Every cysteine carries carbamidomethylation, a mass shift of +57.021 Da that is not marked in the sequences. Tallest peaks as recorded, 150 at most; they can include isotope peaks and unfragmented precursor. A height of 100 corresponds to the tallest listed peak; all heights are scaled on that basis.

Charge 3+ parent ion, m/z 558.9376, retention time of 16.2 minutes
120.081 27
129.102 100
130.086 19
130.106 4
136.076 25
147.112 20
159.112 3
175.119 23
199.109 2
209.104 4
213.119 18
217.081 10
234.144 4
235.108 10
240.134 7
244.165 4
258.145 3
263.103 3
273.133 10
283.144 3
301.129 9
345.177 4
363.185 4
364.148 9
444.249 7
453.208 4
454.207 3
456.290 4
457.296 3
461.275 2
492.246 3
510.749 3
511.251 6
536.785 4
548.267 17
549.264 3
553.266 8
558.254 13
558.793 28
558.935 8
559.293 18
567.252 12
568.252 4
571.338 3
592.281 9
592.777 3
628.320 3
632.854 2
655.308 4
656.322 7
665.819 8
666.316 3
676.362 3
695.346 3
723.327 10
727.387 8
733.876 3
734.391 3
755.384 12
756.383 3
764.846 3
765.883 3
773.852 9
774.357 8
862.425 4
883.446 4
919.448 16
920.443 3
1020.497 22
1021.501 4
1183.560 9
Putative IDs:
1. KTDFYTGGEKGQSEK | 99%
Modified residues: none
Calculated monoisotopic mass: 1673.7897 Da
Share of listed intensity explained: 64%
Backbone bonds with an ion: 11 of 14
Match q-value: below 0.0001
Measured neutral mass: 1673.791 Da
Order not fixed by the main ion series: G8-E9, G11-Q12, S13-E14
Peak identities:
120.081 immonium F
129.102 y1-H2O+
130.086 y1-NH3+
130.106 y1-H2O+ 13C
136.076 immonium Y
147.112 y1+
213.119 b2-NH3+
217.081 int. TD
235.108 int. DF-CO
258.145 y2-H2O+
263.103 int. DF
345.177 b3+
363.185 y3+
364.148 int. TDF
492.246 b4+
510.749 y10++
548.267 y5+
553.266 precursor-NH3+++
558.935 precursor+++
592.281 y11++
592.777 y11++ 13C
655.308 b5+
665.819 y12++
666.316 y12++ 13C
676.362 y6+
723.327 y13++
764.846 b14++
773.852 y14++
774.357 y14++ 13C
862.425 y8+
919.448 y9+
920.443 y9+ 13C
1020.497 y10+
1021.501 y10+ 13C
1183.560 y11+

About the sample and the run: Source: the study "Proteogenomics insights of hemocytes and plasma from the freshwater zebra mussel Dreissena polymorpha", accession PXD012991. The specimen is from Dreissena polymorpha. The enzyme used for digestion was trypsin. The measurements were made on Q Exactive.